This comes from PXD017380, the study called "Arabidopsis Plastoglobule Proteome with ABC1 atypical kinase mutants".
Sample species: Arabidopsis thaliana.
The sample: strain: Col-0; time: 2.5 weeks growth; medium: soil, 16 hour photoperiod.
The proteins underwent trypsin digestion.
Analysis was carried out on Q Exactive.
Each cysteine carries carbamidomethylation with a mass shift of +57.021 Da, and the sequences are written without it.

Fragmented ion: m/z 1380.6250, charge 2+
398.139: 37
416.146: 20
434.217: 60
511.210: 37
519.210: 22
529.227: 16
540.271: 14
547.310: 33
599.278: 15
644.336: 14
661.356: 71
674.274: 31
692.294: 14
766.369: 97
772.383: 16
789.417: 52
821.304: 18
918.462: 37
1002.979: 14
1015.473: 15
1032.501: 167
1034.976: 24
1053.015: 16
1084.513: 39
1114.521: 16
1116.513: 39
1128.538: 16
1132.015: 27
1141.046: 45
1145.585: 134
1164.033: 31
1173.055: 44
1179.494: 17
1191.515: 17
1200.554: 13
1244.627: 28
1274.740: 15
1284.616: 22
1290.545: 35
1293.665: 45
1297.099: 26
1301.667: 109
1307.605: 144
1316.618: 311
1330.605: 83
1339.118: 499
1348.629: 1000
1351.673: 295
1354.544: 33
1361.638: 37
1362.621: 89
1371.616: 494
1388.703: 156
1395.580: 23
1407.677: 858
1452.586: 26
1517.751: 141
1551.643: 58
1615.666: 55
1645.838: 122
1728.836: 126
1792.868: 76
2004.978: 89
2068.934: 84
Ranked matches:
1. EGNDLYM(ox)EM(ox)KESGVINEQNLAESK (50%)
2. EGNDLYM(ox)EM(ox)KESGVINEQNIAESK (50%)
The I/L forms fit the peaks equally well.
Peak labels (best match):
  434.217 y4
  547.310 y5
  661.356 y6
  789.417 y7
  918.462 y8
  1032.501 y9
  1145.585 y10
  1244.627 y11
  1301.667 y12
  1388.703 y13
  1517.751 y14
  1645.838 y15
  1792.868 y16
  2068.934 y18
  1034.976 y18 2+
  1116.513 y19 2+
  1173.055 y20 2+
  416.146 b4
  529.227 b5
  692.294 b6
  1615.666 b14
  1164.033 b20 2+
  644.336 y6-NH3
  772.383 y7-NH3
  1015.473 y9-NH3
  1128.538 y10-NH3
  1002.979 y18-CH4SO 2+
  1084.513 y19-CH4SO 2+
  1307.605 y23-NH3 2+
  511.210 b5-H2O
  674.274 b6-H2O
  821.304 b7-H2O
  1179.494 b10-CH4SO
  1354.544 b11-H2O
  1395.580 b12-CH4SO
  1348.629 parent-CH4SO 2+
  1371.616 parent-H2O 2+